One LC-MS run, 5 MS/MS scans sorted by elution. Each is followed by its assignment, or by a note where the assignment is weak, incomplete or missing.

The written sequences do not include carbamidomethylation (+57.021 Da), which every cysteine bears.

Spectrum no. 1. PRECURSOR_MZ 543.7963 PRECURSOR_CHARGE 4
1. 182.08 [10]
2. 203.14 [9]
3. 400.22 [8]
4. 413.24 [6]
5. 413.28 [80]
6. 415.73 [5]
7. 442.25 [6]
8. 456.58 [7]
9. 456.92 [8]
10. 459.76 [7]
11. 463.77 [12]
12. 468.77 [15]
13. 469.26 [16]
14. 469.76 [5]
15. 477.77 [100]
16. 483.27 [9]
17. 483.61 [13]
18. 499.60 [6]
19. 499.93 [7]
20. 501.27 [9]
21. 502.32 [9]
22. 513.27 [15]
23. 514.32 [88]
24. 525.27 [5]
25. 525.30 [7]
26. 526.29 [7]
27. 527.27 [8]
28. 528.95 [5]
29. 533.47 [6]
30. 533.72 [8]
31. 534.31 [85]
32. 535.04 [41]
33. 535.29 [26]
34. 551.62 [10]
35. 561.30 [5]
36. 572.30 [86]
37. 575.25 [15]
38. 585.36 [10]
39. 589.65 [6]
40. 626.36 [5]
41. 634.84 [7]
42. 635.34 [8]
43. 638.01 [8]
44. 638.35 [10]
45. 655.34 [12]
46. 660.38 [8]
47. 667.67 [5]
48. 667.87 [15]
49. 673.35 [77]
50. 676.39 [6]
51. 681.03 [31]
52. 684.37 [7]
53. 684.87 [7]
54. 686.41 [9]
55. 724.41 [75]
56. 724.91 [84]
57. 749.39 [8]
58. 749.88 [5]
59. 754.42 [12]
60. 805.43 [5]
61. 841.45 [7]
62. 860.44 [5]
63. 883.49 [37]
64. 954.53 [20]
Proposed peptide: AAKEAAKAERAAQRGQKAAVM(+15.99)
Posterior probability: 0.35
Fragment annotation:
1. 182.08 [10] [n/a]
2. 203.14 [9] [n/a]
3. 400.22 [8] [b4]
4. 413.24 [6] [n/a]
5. 413.28 [80] [n/a]
6. 415.73 [5] [n/a]
7. 442.25 [6] [n/a]
8. 456.58 [7] [n/a]
9. 456.92 [8] [n/a]
10. 459.76 [7] [n/a]
11. 463.77 [12] [n/a]
12. 468.77 [15] [n/a]
13. 469.26 [16] [n/a]
14. 469.76 [5] [n/a]
15. 477.77 [100] [n/a]
16. 483.27 [9] [n/a]
17. 483.61 [13] [n/a]
18. 499.60 [6] [n/a]
19. 499.93 [7] [n/a]
20. 501.27 [9] [n/a]
21. 502.32 [9] [n/a]
22. 513.27 [15] [n/a]
23. 514.32 [88] [n/a]
24. 525.27 [5] [b6-NH3]
25. 525.30 [7] [n/a]
26. 526.29 [7] [n/a]
27. 527.27 [8] [n/a]
28. 528.95 [5] [n/a]
29. 533.47 [6] [n/a]
30. 533.72 [8] [n/a]
31. 534.31 [85] [n/a]
32. 535.04 [41] [n/a]
33. 535.29 [26] [y5]
34. 551.62 [10] [n/a]
35. 561.30 [5] [n/a]
36. 572.30 [86] [n/a]
37. 575.25 [15] [n/a]
38. 585.36 [10] [n/a]
39. 589.65 [6] [n/a]
40. 626.36 [5] [n/a]
41. 634.84 [7] [n/a]
42. 635.34 [8] [n/a]
43. 638.01 [8] [n/a]
44. 638.35 [10] [n/a]
45. 655.34 [12] [n/a]
46. 660.38 [8] [n/a]
47. 667.67 [5] [n/a]
48. 667.87 [15] [n/a]
49. 673.35 [77] [n/a]
50. 676.39 [6] [n/a]
51. 681.03 [31] [n/a]
52. 684.37 [7] [n/a]
53. 684.87 [7] [n/a]
54. 686.41 [9] [n/a]
55. 724.41 [75] [b8-NH3]
56. 724.91 [84] [n/a]
57. 749.39 [8] [n/a]
58. 749.88 [5] [n/a]
59. 754.42 [12] [n/a]
60. 805.43 [5] [n/a]
61. 841.45 [7] [n/a]
62. 860.44 [5] [n/a]
63. 883.49 [37] [b17++]
64. 954.53 [20] [b19++]

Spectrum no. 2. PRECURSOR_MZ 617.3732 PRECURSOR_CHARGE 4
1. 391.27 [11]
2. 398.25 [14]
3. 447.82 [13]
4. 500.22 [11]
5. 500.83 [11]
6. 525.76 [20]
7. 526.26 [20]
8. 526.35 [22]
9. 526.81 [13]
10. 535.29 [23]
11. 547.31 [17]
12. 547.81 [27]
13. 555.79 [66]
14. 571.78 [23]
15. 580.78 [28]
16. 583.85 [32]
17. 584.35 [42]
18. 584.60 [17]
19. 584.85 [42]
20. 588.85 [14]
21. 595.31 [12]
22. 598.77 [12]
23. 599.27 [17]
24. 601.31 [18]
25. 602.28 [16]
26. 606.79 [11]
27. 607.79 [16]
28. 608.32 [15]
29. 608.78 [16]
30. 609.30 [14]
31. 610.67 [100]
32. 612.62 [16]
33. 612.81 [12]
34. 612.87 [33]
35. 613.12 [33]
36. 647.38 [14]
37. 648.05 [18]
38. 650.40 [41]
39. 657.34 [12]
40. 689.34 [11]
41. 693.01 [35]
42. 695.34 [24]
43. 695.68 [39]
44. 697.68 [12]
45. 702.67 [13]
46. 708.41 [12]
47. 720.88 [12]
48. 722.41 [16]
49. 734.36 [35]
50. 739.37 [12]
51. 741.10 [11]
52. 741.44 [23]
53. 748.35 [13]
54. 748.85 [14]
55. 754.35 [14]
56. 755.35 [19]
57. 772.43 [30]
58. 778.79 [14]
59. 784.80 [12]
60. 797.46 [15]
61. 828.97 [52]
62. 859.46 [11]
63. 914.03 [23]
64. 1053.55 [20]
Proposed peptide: GRAIKLGIIEDTTNRNRLAKLL selected as M+1
Posterior probability: 0.90
From protein: Heat shock protein 90B (HSP90B, A0A220IUF1)
Location: 514-535
Fragment annotation:
1. 391.27 [11] [n/a]
2. 398.25 [14] [b4]
3. 447.82 [13] [n/a]
4. 500.22 [11] [n/a]
5. 500.83 [11] [n/a]
6. 525.76 [20] [n/a]
7. 526.26 [20] [n/a]
8. 526.35 [22] [b5]
9. 526.81 [13] [n/a]
10. 535.29 [23] [n/a]
11. 547.31 [17] [n/a]
12. 547.81 [27] [n/a]
13. 555.79 [66] [n/a]
14. 571.78 [23] [n/a]
15. 580.78 [28] [n/a]
16. 583.85 [32] [b11++]
17. 584.35 [42] [b11++ M+1]
18. 584.60 [17] [n/a]
19. 584.85 [42] [b11++ M+2]
20. 588.85 [14] [n/a]
21. 595.31 [12] [n/a]
22. 598.77 [12] [n/a]
23. 599.27 [17] [n/a]
24. 601.31 [18] [n/a]
25. 602.28 [16] [n/a]
26. 606.79 [11] [n/a]
27. 607.79 [16] [n/a]
28. 608.32 [15] [n/a]
29. 608.78 [16] [n/a]
30. 609.30 [14] [n/a]
31. 610.67 [100] [n/a]
32. 612.62 [16] [precursor-H2O++++]
33. 612.81 [12] [n/a]
34. 612.87 [33] [precursor-NH3++++]
35. 613.12 [33] [precursor-NH3++++ M+1]
36. 647.38 [14] [y17+++]
37. 648.05 [18] [n/a]
38. 650.40 [41] [y11++]
39. 657.34 [12] [n/a]
40. 689.34 [11] [n/a]
41. 693.01 [35] [n/a]
42. 695.34 [24] [n/a]
43. 695.68 [39] [n/a]
44. 697.68 [12] [n/a]
45. 702.67 [13] [n/a]
46. 708.41 [12] [n/a]
47. 720.88 [12] [n/a]
48. 722.41 [16] [n/a]
49. 734.36 [35] [n/a]
50. 739.37 [12] [n/a]
51. 741.10 [11] [b20+++]
52. 741.44 [23] [b20+++ M+1]
53. 748.35 [13] [n/a]
54. 748.85 [14] [n/a]
55. 754.35 [14] [n/a]
56. 755.35 [19] [n/a]
57. 772.43 [30] [y13++]
58. 778.79 [14] [b21+++]
59. 784.80 [12] [n/a]
60. 797.46 [15] [n/a]
61. 828.97 [52] [y14++]
62. 859.46 [11] [n/a]
63. 914.03 [23] [y16++]
64. 1053.55 [20] [n/a]

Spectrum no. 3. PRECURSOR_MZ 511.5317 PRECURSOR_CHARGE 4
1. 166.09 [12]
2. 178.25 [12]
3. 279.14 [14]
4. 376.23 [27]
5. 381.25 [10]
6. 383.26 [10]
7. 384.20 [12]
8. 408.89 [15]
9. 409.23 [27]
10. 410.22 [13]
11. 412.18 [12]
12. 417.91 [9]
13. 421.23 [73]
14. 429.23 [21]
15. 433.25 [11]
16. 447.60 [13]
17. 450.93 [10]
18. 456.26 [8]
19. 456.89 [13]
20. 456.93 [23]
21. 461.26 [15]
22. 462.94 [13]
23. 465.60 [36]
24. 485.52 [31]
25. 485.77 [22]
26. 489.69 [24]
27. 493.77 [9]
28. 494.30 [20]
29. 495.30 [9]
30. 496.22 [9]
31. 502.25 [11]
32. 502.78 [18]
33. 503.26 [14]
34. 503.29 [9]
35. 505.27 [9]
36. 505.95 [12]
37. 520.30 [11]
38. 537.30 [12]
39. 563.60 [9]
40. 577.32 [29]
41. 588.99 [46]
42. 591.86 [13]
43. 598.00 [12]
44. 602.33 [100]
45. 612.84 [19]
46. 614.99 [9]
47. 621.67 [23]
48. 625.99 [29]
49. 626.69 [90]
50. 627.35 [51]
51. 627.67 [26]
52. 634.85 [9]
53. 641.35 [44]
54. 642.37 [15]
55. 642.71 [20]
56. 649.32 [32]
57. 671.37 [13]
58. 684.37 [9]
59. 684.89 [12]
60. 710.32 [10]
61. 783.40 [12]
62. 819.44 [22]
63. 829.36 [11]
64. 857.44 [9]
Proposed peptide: RGEQVDKINLAGIDRVIM(+15.99)
Posterior probability: 0.55
Next best: NGLHAVARAGGGATAIARHRS (confidence 0.15)
Different peptides fit this precursor.
Fragment annotation (first sequence):
1. 166.09 [12] [n/a]
2. 178.25 [12] [n/a]
3. 279.14 [14] [y2]
4. 376.23 [27] [n/a]
5. 381.25 [10] [n/a]
6. 383.26 [10] [n/a]
7. 384.20 [12] [n/a]
8. 408.89 [15] [b11+++]
9. 409.23 [27] [n/a]
10. 410.22 [13] [y7++]
11. 412.18 [12] [n/a]
12. 417.91 [9] [n/a]
13. 421.23 [73] [n/a]
14. 429.23 [21] [n/a]
15. 433.25 [11] [n/a]
16. 447.60 [13] [n/a]
17. 450.93 [10] [n/a]
18. 456.26 [8] [n/a]
19. 456.89 [13] [n/a]
20. 456.93 [23] [n/a]
21. 461.26 [15] [n/a]
22. 462.94 [13] [n/a]
23. 465.60 [36] [b13+++]
24. 485.52 [31] [n/a]
25. 485.77 [22] [n/a]
26. 489.69 [24] [n/a]
27. 493.77 [9] [y9-NH3++]
28. 494.30 [20] [n/a]
29. 495.30 [9] [n/a]
30. 496.22 [9] [n/a]
31. 502.25 [11] [n/a]
32. 502.78 [18] [n/a]
33. 503.26 [14] [n/a]
34. 503.29 [9] [n/a]
35. 505.27 [9] [n/a]
36. 505.95 [12] [n/a]
37. 520.30 [11] [n/a]
38. 537.30 [12] [n/a]
39. 563.60 [9] [n/a]
40. 577.32 [29] [b10++]
41. 588.99 [46] [b16+++]
42. 591.86 [13] [n/a]
43. 598.00 [12] [n/a]
44. 602.33 [100] [n/a]
45. 612.84 [19] [b11++]
46. 614.99 [9] [n/a]
47. 621.67 [23] [n/a]
48. 625.99 [29] [n/a]
49. 626.69 [90] [b17+++]
50. 627.35 [51] [n/a]
51. 627.67 [26] [n/a]
52. 634.85 [9] [n/a]
53. 641.35 [44] [b12++]
54. 642.37 [15] [n/a]
55. 642.71 [20] [n/a]
56. 649.32 [32] [n/a]
57. 671.37 [13] [y12-NH3++]
58. 684.37 [9] [n/a]
59. 684.89 [12] [n/a]
60. 710.32 [10] [n/a]
61. 783.40 [12] [n/a]
62. 819.44 [22] [y7]
63. 829.36 [11] [n/a]
64. 857.44 [9] [n/a]

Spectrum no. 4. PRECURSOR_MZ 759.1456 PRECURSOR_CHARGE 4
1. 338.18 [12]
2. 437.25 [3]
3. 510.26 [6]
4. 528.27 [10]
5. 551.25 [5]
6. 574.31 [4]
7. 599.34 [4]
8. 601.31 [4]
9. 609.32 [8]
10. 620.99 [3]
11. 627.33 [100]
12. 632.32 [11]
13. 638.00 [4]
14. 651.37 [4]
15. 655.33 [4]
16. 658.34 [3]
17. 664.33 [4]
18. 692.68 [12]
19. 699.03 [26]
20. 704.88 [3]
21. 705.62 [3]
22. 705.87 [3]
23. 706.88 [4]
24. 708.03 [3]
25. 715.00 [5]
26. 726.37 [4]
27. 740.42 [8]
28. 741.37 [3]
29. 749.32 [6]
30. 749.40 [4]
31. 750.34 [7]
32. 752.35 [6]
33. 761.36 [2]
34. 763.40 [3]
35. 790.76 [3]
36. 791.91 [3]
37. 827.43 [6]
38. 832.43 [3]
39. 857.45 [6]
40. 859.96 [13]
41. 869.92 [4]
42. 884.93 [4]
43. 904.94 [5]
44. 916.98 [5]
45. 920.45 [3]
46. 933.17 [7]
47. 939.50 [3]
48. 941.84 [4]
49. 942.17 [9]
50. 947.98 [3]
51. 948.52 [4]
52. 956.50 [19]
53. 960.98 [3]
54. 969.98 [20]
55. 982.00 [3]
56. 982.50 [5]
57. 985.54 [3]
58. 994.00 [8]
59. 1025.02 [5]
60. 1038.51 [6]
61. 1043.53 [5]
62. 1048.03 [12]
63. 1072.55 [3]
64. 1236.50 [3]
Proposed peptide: SNAIRESVKSENPGIAFGEVGKVIGEKW(+31.99)
Posterior probability: 0.40
Fragment annotation:
1. 338.18 [12] [n/a]
2. 437.25 [3] [n/a]
3. 510.26 [6] [n/a]
4. 528.27 [10] [n/a]
5. 551.25 [5] [y4]
6. 574.31 [4] [n/a]
7. 599.34 [4] [n/a]
8. 601.31 [4] [b11++]
9. 609.32 [8] [n/a]
10. 620.99 [3] [n/a]
11. 627.33 [100] [n/a]
12. 632.32 [11] [n/a]
13. 638.00 [4] [n/a]
14. 651.37 [4] [n/a]
15. 655.33 [4] [n/a]
16. 658.34 [3] [b12++]
17. 664.33 [4] [y5]
18. 692.68 [12] [n/a]
19. 699.03 [26] [n/a]
20. 704.88 [3] [n/a]
21. 705.62 [3] [n/a]
22. 705.87 [3] [n/a]
23. 706.88 [4] [n/a]
24. 708.03 [3] [n/a]
25. 715.00 [5] [n/a]
26. 726.37 [4] [y13++]
27. 740.42 [8] [n/a]
28. 741.37 [3] [n/a]
29. 749.32 [6] [n/a]
30. 749.40 [4] [n/a]
31. 750.34 [7] [n/a]
32. 752.35 [6] [n/a]
33. 761.36 [2] [n/a]
34. 763.40 [3] [y6]
35. 790.76 [3] [b23+++]
36. 791.91 [3] [b15++]
37. 827.43 [6] [b16++]
38. 832.43 [3] [n/a]
39. 857.45 [6] [b8]
40. 859.96 [13] [y16++]
41. 869.92 [4] [n/a]
42. 884.93 [4] [n/a]
43. 904.94 [5] [n/a]
44. 916.98 [5] [y17++]
45. 920.45 [3] [n/a]
46. 933.17 [7] [b27+++]
47. 939.50 [3] [n/a]
48. 941.84 [4] [n/a]
49. 942.17 [9] [n/a]
50. 947.98 [3] [n/a]
51. 948.52 [4] [y8]
52. 956.50 [19] [n/a]
53. 960.98 [3] [n/a]
54. 969.98 [20] [n/a]
55. 982.00 [3] [n/a]
56. 982.50 [5] [n/a]
57. 985.54 [3] [b9]
58. 994.00 [8] [b19++]
59. 1025.02 [5] [y19++]
60. 1038.51 [6] [n/a]
61. 1043.53 [5] [b20++]
62. 1048.03 [12] [n/a]
63. 1072.55 [3] [n/a]
64. 1236.50 [3] [n/a]

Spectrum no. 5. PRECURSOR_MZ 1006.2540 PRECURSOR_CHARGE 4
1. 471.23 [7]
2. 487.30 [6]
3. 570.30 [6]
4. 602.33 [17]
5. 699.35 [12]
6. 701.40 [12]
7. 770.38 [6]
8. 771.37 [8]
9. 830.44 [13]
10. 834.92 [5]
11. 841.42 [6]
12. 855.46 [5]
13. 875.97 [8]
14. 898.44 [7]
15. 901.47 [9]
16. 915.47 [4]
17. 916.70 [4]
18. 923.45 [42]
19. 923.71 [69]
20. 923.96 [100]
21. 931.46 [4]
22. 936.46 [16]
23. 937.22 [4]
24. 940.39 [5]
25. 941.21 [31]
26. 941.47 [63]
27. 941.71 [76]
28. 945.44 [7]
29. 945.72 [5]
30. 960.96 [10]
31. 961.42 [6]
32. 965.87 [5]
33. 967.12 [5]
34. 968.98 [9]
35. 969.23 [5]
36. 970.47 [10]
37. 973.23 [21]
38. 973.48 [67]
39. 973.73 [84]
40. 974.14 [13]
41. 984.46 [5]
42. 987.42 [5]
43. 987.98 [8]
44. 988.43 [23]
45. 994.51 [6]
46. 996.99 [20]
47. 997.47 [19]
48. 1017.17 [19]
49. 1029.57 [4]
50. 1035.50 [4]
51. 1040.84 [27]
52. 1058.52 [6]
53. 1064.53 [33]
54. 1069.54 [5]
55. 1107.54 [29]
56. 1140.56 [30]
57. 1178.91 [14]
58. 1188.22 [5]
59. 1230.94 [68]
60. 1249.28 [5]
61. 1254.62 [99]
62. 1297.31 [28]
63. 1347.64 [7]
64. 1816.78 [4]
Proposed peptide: SIAQEAAAAANGGAKGPEAEEATRDAQQLLEAAEVDRAQL selected as M+1
Posterior probability: 0.85
From protein: 5'-nucleotidase (CHLRE_10g456900v5, A0A2K3DBK2)
Location: 587-626
Fragment annotation:
1. 471.23 [7] [internal RDAQ]
2. 487.30 [6] [y4]
3. 570.30 [6] [n/a]
4. 602.33 [17] [y5]
5. 699.35 [12] [n/a]
6. 701.40 [12] [y6]
7. 770.38 [6] [n/a]
8. 771.37 [8] [n/a]
9. 830.44 [13] [y7]
10. 834.92 [5] [n/a]
11. 841.42 [6] [n/a]
12. 855.46 [5] [n/a]
13. 875.97 [8] [n/a]
14. 898.44 [7] [n/a]
15. 901.47 [9] [y8]
16. 915.47 [4] [n/a]
17. 916.70 [4] [n/a]
18. 923.45 [42] [n/a]
19. 923.71 [69] [n/a]
20. 923.96 [100] [n/a]
21. 931.46 [4] [n/a]
22. 936.46 [16] [b29+++]
23. 937.22 [4] [n/a]
24. 940.39 [5] [n/a]
25. 941.21 [31] [n/a]
26. 941.47 [63] [n/a]
27. 941.71 [76] [n/a]
28. 945.44 [7] [n/a]
29. 945.72 [5] [n/a]
30. 960.96 [10] [n/a]
31. 961.42 [6] [n/a]
32. 965.87 [5] [n/a]
33. 967.12 [5] [n/a]
34. 968.98 [9] [n/a]
35. 969.23 [5] [n/a]
36. 970.47 [10] [n/a]
37. 973.23 [21] [n/a]
38. 973.48 [67] [n/a]
39. 973.73 [84] [n/a]
40. 974.14 [13] [n/a]
41. 984.46 [5] [n/a]
42. 987.42 [5] [n/a]
43. 987.98 [8] [n/a]
44. 988.43 [23] [n/a]
45. 994.51 [6] [n/a]
46. 996.99 [20] [n/a]
47. 997.47 [19] [n/a]
48. 1017.17 [19] [b31+++]
49. 1029.57 [4] [n/a]
50. 1035.50 [4] [n/a]
51. 1040.84 [27] [b32+++]
52. 1058.52 [6] [n/a]
53. 1064.53 [33] [b33+++]
54. 1069.54 [5] [n/a]
55. 1107.54 [29] [b34+++]
56. 1140.56 [30] [b35+++]
57. 1178.91 [14] [b36+++]
58. 1188.22 [5] [n/a]
59. 1230.94 [68] [b37+++]
60. 1249.28 [5] [n/a]
61. 1254.62 [99] [b38+++]
62. 1297.31 [28] [b39+++]
63. 1347.64 [7] [b28++]
64. 1816.78 [4] [n/a]

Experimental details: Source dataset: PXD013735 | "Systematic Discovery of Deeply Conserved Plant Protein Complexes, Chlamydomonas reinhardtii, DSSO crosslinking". The material is from Chlamydomonas reinhardtii. Protease used: chymotrypsin. Fragment spectra were generated by CID and measured on Orbitrap Fusion Lumos.